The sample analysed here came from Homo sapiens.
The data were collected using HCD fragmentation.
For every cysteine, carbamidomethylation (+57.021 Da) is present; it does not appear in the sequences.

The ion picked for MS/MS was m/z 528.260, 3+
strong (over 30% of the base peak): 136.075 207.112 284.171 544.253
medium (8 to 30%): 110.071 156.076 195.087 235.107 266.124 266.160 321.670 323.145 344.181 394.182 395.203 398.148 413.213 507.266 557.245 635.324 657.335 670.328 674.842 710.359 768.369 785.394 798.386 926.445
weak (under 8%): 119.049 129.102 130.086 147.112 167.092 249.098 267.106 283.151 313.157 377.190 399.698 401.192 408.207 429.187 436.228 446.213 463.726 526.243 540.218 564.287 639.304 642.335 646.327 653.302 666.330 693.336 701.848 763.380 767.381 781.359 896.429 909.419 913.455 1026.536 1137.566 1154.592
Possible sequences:
#1 YAGHQLQQIMEHK | probable, 90%
PTMs: none | Chemical formula: C69H107N21O20S | Calculated mass: 1581.7722 Da | Backbone bonds with an ion: 12 of 12 | Protein's organism: Homo sapiens | Precursor neutral mass: 1581.758 Da | Stretches of unproven order: none
Fragment assignments:
110.071 imm H
129.102 y1-18
130.086 y1-17
136.075 imm Y
147.112 y1
167.092 internal GH-28
195.087 internal GH
207.112 y3^2
235.107 b2
249.098 internal EH-18
266.124 internal HQ
266.160 y2-18
267.106 internal EH
284.171 y2
323.145 internal GHQ
394.182 internal AGHQ
395.203 y3-18
398.148 internal MEH
399.698 b7^2
401.192 a4
413.213 y3
429.187 b4
436.228 internal GHQL
463.726 b8^2
507.266 internal HQLQ
526.243 y4-18
540.218 b5-17
544.253 y4
557.245 b5
642.335 a6
646.327 y10^2
653.302 b6-17
657.335 y5
666.330 y11-17^2
670.328 b6
674.842 y11^2
701.848 y12-17^2
710.359 y12^2
767.381 y6-18
768.369 y6-17
781.359 b7-17
785.394 y6
798.386 b7
896.429 y7-17
909.419 b8-17
913.455 y7
926.445 b8
1026.536 y8
1137.566 y9-17
1154.592 y9